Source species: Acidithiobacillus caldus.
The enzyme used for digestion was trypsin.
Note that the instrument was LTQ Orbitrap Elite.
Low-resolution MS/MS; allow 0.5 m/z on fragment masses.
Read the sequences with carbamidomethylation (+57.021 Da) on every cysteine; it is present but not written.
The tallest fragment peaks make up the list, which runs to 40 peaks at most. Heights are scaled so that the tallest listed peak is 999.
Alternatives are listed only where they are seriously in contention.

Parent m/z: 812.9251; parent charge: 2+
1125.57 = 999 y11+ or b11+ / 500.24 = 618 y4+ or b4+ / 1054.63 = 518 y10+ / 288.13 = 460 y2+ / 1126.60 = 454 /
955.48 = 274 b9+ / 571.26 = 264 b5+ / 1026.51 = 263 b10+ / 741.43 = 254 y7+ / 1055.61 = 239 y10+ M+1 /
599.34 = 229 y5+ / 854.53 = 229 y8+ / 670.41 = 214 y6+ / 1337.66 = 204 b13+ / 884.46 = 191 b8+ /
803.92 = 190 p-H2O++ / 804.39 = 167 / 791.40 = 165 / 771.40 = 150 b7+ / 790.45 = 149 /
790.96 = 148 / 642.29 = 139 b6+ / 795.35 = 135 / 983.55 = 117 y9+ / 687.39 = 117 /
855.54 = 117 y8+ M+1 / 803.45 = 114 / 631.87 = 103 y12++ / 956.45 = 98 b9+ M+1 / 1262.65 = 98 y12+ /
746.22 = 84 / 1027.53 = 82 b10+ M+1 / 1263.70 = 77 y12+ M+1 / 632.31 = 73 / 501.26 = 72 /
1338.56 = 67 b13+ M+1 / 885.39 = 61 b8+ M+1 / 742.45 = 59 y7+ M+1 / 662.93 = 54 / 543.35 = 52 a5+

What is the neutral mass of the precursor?
A neutral mass of 1623.836 Da follows from (m/z − 1.00728) × 2.

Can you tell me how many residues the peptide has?
15 residues.

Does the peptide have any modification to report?
No, none.

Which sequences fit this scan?
1. YAQHAAELAAVPDLR, probability 0.99

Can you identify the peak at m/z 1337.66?
The peak at m/z 1337.66 is b13+: the first 13 residues (YAQHAAELAAVPD), charge 1+.